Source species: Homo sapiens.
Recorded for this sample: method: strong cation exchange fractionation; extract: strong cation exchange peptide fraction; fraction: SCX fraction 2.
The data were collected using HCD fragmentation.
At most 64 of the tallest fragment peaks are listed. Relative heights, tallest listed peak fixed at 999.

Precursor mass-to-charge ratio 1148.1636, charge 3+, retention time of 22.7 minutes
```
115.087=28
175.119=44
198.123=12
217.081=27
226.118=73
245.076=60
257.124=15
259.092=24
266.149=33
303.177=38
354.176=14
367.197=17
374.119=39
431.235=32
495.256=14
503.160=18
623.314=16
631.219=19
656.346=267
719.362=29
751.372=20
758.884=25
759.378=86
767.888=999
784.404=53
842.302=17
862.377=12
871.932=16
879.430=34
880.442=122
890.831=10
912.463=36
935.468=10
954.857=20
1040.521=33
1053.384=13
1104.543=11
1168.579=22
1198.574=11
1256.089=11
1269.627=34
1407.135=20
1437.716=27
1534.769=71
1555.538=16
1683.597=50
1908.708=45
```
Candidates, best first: {"DEEEGAGDEN(+0.98)GHGEQQPQPPATQQQQPQQQR": 0.98}
Chemical formula: C137H208N46O59; Calculated monoisotopic mass: 3441.4690 Da; Precursor error: -0.0 ppm; Bonds covered: 20 of 30; Precursor neutral mass: 3441.469 Da
Fragment annotation: y1 at 175.119, internal QP-CO at 198.123, a2 at 217.081, internal QP at 226.118, b2 at 245.076, internal QQ at 257.124, internal EE at 259.092, internal PPA at 266.149, y2 at 303.177, internal QQP at 354.176, internal PPAT at 367.197, b3 at 374.119, y3 at 431.235, internal PPATQ at 495.256, b4 at 503.160, internal PPATQQ at 623.314, b6 at 631.219, y5 at 656.346, y12(2+) at 719.362, y13-H2O(2+) at 758.884, y13-NH3(2+) at 759.378, y13(2+) at 767.888, y6 at 784.404, b16(2+) at 842.302, y15-NH3(2+) at 871.932, y15(2+) at 880.442, b17(2+) at 890.831, y7 at 912.463, y16-H2O(2+) at 935.468, b18(2+) at 954.857, y8 at 1040.521, y9 at 1168.579, y21(2+) at 1198.574, y22(2+) at 1256.089, y10 at 1269.627, y12 at 1437.716, y13 at 1534.769, b15 at 1555.538, b16 at 1683.597, b18 at 1908.708